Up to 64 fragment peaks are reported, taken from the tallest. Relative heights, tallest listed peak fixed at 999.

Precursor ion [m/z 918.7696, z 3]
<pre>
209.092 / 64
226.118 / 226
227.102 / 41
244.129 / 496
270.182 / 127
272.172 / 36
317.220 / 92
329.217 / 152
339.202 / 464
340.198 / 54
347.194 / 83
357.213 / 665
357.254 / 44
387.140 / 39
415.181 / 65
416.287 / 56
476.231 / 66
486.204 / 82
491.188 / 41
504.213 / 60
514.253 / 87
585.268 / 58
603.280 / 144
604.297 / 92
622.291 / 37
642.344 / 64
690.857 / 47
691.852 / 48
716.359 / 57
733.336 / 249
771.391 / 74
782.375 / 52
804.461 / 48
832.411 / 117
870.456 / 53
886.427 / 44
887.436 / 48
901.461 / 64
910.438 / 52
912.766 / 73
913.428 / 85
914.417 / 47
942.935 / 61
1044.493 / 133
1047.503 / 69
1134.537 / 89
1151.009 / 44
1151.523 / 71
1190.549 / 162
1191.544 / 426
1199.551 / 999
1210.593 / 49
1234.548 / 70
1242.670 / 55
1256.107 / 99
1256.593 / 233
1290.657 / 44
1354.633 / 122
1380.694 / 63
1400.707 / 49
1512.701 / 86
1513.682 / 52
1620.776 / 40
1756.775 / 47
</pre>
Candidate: DKLPSTEVKEDSAYGSQSVEQEAEK
Probability: 0.99
PTMs: none
Monoisotopic mass: 2753.2879 Da
Precursor mass error: -0.3 ppm
Intensity explained: 71%
Bond coverage: 17 of 24
Precursor neutral mass: 2753.287 Da
Stretches of unproven order: D1-K2, S5-T6, E10-D11, S12-A13, Q17-S18, A23-K25
Peaks accounted for:
226.118 → b2-H2O
227.102 → b2-NH3
244.129 → b2
329.217 → a3
339.202 → b3-H2O
347.194 → y3
357.213 → b3
415.181 → int. PSTE
476.231 → y4
514.253 → int. PSTEV
604.297 → y5
642.344 → b6
691.852 → b13-H2O++
733.336 → y6
771.391 → b7
782.375 → b14++
832.411 → y7
870.456 → b8
912.766 → precursor-H2O+++
942.935 → y17++
1047.503 → y9
1134.537 → y10
1151.009 → y21++
1190.549 → y22-H2O++
1191.544 → y11
1199.551 → y22++
1256.107 → y23++
1354.633 → y12
1400.707 → b13
1512.701 → y14
1620.776 → b15
1756.775 → y16

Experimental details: The study covers Homo sapiens and Mus musculus. Peptides were generated by digestion with trypsin. Spectra were acquired on Q Exactive.